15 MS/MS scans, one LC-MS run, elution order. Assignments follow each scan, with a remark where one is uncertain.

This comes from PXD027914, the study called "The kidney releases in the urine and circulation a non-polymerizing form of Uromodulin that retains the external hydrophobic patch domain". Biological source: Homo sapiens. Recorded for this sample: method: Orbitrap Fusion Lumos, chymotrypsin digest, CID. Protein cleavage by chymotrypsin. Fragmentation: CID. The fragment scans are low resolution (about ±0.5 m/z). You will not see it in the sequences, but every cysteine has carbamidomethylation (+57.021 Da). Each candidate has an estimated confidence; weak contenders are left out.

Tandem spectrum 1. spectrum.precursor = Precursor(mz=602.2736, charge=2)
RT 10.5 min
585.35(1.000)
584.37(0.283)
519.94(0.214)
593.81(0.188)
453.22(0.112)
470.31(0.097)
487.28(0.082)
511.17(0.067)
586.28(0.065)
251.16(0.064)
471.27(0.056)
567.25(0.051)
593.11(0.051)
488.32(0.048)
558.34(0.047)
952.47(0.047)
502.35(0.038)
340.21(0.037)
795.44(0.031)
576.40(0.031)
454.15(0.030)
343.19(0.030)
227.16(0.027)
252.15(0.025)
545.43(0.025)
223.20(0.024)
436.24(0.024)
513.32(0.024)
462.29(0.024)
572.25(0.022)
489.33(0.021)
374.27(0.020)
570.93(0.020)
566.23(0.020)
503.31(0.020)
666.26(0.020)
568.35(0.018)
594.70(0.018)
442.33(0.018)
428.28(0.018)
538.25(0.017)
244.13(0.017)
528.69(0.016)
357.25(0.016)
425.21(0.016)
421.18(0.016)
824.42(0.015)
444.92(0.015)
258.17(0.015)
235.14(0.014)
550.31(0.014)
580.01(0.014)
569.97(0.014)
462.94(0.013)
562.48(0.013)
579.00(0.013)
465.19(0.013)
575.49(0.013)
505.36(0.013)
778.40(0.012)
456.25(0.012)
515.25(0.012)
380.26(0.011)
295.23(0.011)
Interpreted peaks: 952.47 (y8), 545.43 (y9++ +H), 795.44 (b7), 519.94 (b9++ +QD), 453.22 (b8-H2O++)
Proposed sequence: NHKGTQEQDF
Assignment confidence: confident

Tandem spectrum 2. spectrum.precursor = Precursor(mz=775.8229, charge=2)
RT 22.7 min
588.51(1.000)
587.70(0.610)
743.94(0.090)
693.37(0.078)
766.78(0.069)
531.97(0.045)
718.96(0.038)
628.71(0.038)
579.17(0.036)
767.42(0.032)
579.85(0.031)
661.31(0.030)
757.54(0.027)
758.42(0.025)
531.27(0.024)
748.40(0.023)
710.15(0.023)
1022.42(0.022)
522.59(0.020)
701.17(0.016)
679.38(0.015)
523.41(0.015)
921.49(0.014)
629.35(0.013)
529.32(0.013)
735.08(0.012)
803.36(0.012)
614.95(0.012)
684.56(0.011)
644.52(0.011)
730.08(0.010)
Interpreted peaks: nothing assigned
Proposed sequence: no confident match

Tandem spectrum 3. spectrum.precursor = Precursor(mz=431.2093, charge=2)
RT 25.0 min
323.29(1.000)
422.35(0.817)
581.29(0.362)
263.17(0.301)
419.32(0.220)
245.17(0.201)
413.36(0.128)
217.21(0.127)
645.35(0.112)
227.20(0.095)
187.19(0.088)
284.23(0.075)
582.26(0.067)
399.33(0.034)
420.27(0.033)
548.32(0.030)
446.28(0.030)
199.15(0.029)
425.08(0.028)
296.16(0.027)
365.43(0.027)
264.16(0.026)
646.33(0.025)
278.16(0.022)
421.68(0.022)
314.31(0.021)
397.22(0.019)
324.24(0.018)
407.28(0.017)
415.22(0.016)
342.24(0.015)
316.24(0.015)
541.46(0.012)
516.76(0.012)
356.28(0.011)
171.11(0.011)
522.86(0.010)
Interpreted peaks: 263.17 (y2 +PF), 419.32 (y3 +R), 548.32 (y4 +E), 645.35 (y5 +P), 323.29 (y5++), 217.21 (b2 +ES), 245.17 (y2-H2O), 199.15 (b2-H2O), 296.16 (b3-H2O), 581.29 (b5-H2O), 422.35 (prec-H2O++), 420.27 (y3 isotope), 646.33 (y5 isotope)
Proposed sequence: ESPERPF
Assignment confidence: fairly confident

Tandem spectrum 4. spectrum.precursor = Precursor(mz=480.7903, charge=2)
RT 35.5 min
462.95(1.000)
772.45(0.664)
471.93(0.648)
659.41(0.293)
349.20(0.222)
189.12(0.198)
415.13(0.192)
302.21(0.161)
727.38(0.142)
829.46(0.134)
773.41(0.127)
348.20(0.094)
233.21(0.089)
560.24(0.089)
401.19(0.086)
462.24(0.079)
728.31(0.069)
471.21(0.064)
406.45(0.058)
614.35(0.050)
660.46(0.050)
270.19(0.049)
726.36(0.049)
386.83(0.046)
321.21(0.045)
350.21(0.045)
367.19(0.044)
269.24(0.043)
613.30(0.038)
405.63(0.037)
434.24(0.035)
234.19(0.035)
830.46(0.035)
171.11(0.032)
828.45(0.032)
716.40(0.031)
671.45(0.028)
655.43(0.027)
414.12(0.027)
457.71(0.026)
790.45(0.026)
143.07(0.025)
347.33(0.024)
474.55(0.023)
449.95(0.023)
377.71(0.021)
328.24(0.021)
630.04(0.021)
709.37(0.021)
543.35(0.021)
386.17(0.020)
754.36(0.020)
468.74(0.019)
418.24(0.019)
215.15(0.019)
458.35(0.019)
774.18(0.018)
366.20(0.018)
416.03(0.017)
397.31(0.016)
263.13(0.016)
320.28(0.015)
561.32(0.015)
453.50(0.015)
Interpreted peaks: 302.21 (y3 +IGL), 671.45 (y7), 772.45 (y8 +T), 418.24 (b4), 560.24 (b6 +AA), 659.41 (b7 +V), 829.46 (b9 +IG), 415.13 (b9++), 471.21 (b5-H2O), 189.12 (y2 or b2), 401.19 (b4-NH3 or y4), 471.93 (prec-H2O++), 561.32 (b6 isotope), 660.46 (b7 isotope), 773.41 (y8 isotope), 830.46 (b9 isotope)
Proposed sequence: STTKAAVIGL
Assignment confidence: confident

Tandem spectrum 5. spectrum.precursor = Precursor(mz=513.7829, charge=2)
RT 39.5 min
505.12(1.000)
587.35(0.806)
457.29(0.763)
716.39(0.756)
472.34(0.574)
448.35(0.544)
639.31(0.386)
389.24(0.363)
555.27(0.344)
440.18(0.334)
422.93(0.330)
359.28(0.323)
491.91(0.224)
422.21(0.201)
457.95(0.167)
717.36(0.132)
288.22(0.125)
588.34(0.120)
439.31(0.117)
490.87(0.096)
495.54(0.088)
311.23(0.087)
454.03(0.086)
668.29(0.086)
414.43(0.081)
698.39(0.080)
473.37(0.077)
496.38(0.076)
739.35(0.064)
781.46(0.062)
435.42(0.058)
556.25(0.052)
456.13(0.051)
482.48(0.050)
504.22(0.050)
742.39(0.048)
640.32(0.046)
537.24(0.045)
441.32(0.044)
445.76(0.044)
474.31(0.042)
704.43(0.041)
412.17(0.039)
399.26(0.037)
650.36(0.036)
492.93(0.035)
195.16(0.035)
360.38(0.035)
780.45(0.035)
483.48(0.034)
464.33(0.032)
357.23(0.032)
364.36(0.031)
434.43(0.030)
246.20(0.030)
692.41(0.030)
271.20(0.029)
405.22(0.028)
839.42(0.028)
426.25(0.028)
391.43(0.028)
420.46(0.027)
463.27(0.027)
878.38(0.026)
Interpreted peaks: 288.22 (y2 +RL), 359.28 (y3 +A), 472.34 (y4 +L), 555.27 (b6), 668.29 (b7 +L), 739.35 (b8 +A), 448.35 (b9++ +R), 271.20 (y2-NH3), 440.18 (b5-H2O), 537.24 (b6-H2O), 650.36 (b7-H2O), 878.38 (b9-NH3), 505.12 (prec-H2O++), 360.38 (y3 isotope), 441.32 (b5-H2O isotope), 473.37 (y4 isotope), 556.25 (b6 isotope)
Proposed sequence: VDADGPLARL
Assignment confidence: fairly confident

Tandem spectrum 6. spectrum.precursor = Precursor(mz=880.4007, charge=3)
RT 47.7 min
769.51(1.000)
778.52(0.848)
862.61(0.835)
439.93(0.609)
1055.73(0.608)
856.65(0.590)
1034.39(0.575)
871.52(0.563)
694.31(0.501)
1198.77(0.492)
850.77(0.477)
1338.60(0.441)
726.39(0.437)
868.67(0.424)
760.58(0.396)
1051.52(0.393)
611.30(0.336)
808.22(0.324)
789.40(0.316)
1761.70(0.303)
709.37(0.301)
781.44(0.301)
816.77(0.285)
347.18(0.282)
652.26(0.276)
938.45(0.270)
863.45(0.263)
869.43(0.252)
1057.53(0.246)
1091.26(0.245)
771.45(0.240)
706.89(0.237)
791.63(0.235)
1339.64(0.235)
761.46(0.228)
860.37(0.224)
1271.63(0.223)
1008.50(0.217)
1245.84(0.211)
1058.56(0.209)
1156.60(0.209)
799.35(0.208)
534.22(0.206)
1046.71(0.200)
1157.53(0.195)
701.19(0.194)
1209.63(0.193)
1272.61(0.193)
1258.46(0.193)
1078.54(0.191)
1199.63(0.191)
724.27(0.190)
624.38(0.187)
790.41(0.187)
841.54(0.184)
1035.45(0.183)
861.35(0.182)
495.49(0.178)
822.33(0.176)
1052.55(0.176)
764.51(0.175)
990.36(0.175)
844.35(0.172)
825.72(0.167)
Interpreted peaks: nothing assigned
Proposed sequence: no peptide assigned

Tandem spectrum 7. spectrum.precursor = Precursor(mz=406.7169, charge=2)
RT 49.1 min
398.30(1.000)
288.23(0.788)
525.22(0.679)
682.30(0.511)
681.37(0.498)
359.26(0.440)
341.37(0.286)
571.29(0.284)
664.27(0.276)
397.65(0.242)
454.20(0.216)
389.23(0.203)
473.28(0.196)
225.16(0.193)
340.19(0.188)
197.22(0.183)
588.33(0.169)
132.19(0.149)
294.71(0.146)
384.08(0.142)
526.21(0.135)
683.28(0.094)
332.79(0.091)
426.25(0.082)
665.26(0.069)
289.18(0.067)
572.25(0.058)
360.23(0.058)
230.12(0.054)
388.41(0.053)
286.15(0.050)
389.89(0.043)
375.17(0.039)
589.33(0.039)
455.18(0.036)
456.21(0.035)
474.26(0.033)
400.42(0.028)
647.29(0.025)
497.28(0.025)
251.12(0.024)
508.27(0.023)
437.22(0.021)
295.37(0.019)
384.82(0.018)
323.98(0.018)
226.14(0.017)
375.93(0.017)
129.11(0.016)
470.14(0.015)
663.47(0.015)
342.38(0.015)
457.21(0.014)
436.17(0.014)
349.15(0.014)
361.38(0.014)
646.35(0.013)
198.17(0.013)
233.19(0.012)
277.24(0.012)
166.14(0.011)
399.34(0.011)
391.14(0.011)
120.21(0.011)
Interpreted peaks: 132.19 (y1 +L), 288.23 (y2 +R), 359.26 (y3 +A), 473.28 (y4 +N), 588.33 (y5 +D), 294.71 (y5++), 225.16 (b2 +(pyro)-QI), 340.19 (b3 +D), 454.20 (b4 +N), 525.22 (b5 +A), 681.37 (b6 +R), 571.29 (y5-NH3), 437.22 (b4-NH3), 508.27 (b5-NH3), 664.27 (b6-NH3), 197.22 (a2), 426.25 (a4), 497.28 (a5), 341.37 (b6++ or y3-H2O), 397.65 (prec-H2O++), 360.23 (y3 isotope), 455.18 (b4 isotope), 474.26 (y4 isotope), 526.21 (b5 isotope), 572.25 (y5-NH3 isotope), 589.33 (y5 isotope), 665.26 (b6-NH3 isotope)
Proposed sequence: (pyro)-QIDNARL
Assignment confidence: fairly confident

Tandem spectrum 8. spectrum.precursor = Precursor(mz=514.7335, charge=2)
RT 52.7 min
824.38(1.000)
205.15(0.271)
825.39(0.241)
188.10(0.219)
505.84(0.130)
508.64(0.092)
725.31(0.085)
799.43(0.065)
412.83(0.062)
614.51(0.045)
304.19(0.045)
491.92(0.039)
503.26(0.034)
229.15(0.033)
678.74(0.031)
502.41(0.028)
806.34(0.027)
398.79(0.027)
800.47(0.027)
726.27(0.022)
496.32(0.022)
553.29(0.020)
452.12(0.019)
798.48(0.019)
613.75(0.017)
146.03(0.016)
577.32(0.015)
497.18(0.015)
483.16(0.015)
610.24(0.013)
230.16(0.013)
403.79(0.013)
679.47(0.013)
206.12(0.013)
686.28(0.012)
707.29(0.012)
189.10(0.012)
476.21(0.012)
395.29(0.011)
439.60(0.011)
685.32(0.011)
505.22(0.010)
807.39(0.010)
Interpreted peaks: 205.15 (y1 +W), 304.19 (y2 +V), 553.29 (b5), 725.31 (b7 +GD), 824.38 (b8 +V), 412.83 (b8++), 188.10 (y1-NH3), 806.34 (b8-H2O), 505.84 (prec-H2O++), 726.27 (b7 isotope), 807.39 (b8-H2O isotope), 825.39 (b8 isotope)
Proposed sequence: AGHWTGDVW
Assignment confidence: fairly confident

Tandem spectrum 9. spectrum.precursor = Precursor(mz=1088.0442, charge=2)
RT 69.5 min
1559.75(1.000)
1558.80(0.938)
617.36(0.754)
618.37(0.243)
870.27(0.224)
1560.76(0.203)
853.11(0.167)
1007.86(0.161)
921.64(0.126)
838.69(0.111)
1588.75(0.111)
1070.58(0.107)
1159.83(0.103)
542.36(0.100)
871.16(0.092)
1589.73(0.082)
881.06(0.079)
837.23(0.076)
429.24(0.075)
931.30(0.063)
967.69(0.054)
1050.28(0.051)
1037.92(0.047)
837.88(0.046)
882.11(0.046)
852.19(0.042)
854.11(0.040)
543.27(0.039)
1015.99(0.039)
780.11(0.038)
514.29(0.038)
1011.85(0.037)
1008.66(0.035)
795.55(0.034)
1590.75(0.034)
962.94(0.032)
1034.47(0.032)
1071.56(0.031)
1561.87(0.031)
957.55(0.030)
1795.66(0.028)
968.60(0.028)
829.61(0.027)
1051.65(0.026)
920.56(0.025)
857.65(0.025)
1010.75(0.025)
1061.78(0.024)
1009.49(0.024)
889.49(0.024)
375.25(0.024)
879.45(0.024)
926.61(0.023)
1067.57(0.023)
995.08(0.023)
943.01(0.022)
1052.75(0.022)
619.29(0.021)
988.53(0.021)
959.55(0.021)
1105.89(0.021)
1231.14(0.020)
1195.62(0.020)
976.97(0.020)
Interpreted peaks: nothing assigned
Proposed sequence: unidentified

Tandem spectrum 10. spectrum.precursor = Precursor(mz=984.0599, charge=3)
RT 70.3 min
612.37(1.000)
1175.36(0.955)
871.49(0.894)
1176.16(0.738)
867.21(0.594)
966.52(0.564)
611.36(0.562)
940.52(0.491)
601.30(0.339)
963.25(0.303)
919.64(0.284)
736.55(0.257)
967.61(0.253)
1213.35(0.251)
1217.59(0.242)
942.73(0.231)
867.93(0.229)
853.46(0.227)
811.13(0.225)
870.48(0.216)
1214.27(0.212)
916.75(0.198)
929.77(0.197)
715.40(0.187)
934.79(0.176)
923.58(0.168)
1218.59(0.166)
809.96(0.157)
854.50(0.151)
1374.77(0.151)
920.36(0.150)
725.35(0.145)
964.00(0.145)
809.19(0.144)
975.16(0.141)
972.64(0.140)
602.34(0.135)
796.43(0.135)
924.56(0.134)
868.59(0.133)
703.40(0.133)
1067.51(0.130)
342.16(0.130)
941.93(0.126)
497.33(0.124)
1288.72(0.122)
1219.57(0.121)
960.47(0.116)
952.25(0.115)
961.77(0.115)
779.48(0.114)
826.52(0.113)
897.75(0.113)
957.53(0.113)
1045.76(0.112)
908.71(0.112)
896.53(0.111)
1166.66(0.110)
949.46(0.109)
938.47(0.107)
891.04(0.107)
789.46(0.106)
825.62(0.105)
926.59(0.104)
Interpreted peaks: nothing assigned
Proposed sequence: unassigned

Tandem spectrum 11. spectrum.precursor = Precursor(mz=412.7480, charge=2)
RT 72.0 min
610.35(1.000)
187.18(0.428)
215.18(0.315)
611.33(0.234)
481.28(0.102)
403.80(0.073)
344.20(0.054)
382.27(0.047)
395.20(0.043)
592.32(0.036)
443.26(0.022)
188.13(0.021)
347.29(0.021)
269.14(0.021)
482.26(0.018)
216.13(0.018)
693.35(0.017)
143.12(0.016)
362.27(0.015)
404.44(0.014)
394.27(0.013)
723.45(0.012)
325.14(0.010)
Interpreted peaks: 269.14 (y2 +HL), 382.27 (y3 +L), 481.28 (y4 +V), 610.35 (y5 +E), 215.18 (b2 +TL), 344.20 (b3 +E), 443.26 (b4 +V), 347.29 (b6++ +LH), 592.32 (y5-H2O), 187.18 (a2), 403.80 (prec-H2O++), 482.26 (y4 isotope), 611.33 (y5 isotope)
Proposed sequence: TLEVLHL
Assignment confidence: confident

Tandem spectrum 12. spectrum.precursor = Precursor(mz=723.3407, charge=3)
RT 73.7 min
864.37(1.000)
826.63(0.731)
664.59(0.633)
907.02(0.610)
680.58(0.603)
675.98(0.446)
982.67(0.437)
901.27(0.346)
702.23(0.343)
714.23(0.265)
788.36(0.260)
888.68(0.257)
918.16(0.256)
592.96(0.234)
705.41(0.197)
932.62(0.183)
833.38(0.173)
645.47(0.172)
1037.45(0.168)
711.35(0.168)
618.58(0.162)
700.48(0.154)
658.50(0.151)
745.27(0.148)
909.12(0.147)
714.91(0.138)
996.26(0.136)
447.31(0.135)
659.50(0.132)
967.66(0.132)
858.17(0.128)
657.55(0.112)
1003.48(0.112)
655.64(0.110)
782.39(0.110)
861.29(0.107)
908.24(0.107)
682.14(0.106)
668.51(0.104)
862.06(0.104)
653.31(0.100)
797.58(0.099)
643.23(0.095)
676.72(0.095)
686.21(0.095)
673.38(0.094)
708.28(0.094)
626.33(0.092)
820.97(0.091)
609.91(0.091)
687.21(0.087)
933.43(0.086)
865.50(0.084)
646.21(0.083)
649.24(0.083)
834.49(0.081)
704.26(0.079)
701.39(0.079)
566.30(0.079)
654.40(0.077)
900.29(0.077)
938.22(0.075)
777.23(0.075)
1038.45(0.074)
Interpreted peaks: 447.31 (y3 +IEW), 704.26 (y5 +EK), 833.38 (y6 +E), 932.62 (y7 +V), 1003.48 (y8 +A), 566.30 (y9++ +K), 777.23 (b7), 1037.45 (b9 +ME), 668.51 (b12++ +KAV), 797.58 (b14++ +EE), 918.16 (b16++ +KI), 982.67 (b17++ +E), 834.49 (y6 isotope), 933.43 (y7 isotope), 1038.45 (b9 isotope)
Proposed sequence: SSEDKETMEKAVEEKIEW
Assignment confidence: confident

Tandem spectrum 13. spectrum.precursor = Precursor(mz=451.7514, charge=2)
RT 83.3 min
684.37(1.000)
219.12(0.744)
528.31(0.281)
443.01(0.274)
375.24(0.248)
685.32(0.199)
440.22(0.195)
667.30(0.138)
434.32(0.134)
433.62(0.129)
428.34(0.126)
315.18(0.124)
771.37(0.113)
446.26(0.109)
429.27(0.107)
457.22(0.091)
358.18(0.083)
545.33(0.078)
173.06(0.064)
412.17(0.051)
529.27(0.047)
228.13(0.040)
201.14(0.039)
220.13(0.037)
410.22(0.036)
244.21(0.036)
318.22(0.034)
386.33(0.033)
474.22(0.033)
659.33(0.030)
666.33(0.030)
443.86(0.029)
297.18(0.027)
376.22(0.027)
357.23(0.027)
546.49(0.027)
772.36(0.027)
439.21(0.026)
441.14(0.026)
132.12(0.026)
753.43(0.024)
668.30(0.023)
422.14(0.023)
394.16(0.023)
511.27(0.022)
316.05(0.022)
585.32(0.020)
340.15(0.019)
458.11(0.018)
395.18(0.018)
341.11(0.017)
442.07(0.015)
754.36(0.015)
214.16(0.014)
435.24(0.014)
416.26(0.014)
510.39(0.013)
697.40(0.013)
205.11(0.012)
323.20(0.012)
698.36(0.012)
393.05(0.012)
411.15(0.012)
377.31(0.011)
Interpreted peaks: 132.12 (y1 +L), 219.12 (y2 +S), 318.22 (y3 +V), 375.24 (y4 +G), 446.26 (y5 +A), 545.33 (y6 +V), 659.33 (y7 +N), 244.21 (b3 +SGV), 358.18 (b4 +N), 457.22 (b5 +V), 528.31 (b6 +A), 585.32 (b7 +G), 684.37 (b8 +V), 771.37 (b9 +S), 201.14 (y2-H2O), 357.23 (y4-H2O), 428.34 (y5-H2O), 439.21 (b5-H2O), 440.22 (b5-NH3), 511.27 (b6-NH3), 666.33 (b8-H2O), 667.30 (b8-NH3), 753.43 (b9-H2O), 443.01 (prec-H2O++), 376.22 (y4 isotope), 441.14 (b5-NH3 isotope), 458.11 (b5 isotope), 529.27 (b6 isotope), 546.49 (y6 isotope), 668.30 (b8-NH3 isotope), 685.32 (b8 isotope), 772.36 (b9 isotope)
Proposed sequence: SGVNVAGVSL
Assignment confidence: confident

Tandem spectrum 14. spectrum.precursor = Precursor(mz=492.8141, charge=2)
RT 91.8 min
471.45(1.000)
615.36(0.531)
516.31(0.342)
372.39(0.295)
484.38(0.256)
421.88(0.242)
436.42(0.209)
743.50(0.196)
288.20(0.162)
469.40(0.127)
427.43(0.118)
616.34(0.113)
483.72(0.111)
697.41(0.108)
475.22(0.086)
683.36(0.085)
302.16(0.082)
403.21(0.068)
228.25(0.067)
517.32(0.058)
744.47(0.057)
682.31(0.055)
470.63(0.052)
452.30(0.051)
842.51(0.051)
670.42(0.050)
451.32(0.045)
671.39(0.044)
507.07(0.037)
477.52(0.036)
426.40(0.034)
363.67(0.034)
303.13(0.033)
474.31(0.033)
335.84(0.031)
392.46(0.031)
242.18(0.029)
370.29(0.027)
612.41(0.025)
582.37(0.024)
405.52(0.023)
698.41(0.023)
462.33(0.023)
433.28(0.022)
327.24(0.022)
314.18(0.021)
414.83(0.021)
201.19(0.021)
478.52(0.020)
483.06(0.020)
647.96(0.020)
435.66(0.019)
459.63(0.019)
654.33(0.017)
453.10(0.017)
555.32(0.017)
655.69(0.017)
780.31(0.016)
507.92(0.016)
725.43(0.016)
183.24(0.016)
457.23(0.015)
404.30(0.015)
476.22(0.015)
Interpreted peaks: 288.20 (y2 +RL), 403.21 (y3 +D), 516.31 (y4 +I), 615.36 (y5 +V), 743.50 (y6 +K), 372.39 (y6++), 436.42 (y7++ +Q), 242.18 (b2 +IQ), 370.29 (b3 +K), 469.40 (b4 +V), 582.37 (b5 +I), 697.41 (b6 +D), 451.32 (b4-H2O), 452.30 (b4-NH3), 427.43 (b7++ or y7-H2O++), 483.72 (prec-H2O++), 404.30 (y3 isotope), 517.32 (y4 isotope), 616.34 (y5 isotope), 698.41 (b6 isotope), 744.47 (y6 isotope)
Proposed sequence: IQKVIDRL
Assignment confidence: confident

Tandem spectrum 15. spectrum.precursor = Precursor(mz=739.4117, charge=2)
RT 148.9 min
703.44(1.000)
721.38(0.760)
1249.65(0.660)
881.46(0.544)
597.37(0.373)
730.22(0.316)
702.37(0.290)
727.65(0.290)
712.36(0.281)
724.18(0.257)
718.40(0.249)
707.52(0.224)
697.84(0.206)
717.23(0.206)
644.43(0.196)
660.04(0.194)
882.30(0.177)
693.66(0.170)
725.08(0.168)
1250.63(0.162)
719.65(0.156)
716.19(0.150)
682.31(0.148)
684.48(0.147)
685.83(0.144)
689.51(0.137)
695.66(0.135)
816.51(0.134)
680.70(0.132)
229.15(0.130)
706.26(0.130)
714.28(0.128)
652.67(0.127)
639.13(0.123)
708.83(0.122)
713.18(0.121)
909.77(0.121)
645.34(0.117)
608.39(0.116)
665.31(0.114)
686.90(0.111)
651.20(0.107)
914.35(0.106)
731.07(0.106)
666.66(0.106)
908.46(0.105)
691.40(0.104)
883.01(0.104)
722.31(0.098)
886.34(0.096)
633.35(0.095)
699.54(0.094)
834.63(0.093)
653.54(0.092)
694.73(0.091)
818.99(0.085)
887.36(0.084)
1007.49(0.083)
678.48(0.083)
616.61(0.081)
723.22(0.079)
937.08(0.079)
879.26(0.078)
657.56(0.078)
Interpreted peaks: nothing assigned
Proposed sequence: none found